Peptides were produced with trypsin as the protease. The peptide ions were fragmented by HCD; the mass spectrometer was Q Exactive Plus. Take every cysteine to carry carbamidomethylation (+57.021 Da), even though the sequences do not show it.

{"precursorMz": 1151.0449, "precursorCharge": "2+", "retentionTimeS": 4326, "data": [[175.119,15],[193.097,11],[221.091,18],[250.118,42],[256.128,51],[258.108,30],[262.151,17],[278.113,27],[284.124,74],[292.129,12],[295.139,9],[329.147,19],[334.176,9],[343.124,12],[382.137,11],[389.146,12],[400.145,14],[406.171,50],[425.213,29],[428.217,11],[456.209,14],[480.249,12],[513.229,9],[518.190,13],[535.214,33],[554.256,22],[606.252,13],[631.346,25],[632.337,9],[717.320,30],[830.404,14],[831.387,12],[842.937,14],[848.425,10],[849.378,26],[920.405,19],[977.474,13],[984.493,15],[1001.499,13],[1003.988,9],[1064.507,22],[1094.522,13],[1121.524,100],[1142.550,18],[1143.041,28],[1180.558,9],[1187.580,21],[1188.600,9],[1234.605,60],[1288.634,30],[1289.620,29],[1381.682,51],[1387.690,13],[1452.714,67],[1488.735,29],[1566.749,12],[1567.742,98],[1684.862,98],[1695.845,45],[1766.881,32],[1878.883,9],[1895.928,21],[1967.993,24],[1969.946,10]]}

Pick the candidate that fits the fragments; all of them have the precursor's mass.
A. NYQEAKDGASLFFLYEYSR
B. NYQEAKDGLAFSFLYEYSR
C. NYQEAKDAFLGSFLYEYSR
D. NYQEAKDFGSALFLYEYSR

C = NYQEAKDAFLGSFLYEYSR.

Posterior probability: 0.99
Annotation: y1 = 175.12; a2 = 250.12; int. QE = 258.11; y2 = 262.15; b2 = 278.11; int. YQ = 292.13; int. QEA = 329.15; b3-NH3 = 389.15; b3 = 406.17; y3 = 425.21; b4-NH3 = 518.19; b4 = 535.21; y4 = 554.26; b5 = 606.25; y5 = 717.32; y6 = 830.40; y14++ = 848.43; b7 = 849.38; b8 = 920.41; y7 = 977.47; y17-NH3++ = 1003.99; y8 = 1064.51; y9 = 1121.52; b10 = 1180.56; y10 = 1234.61; y11 = 1381.68; y12 = 1452.71; b14-H2O = 1566.75; y13 = 1567.74; y14 = 1695.85; y15 = 1766.88; y16-NH3 = 1878.88; y16 = 1895.93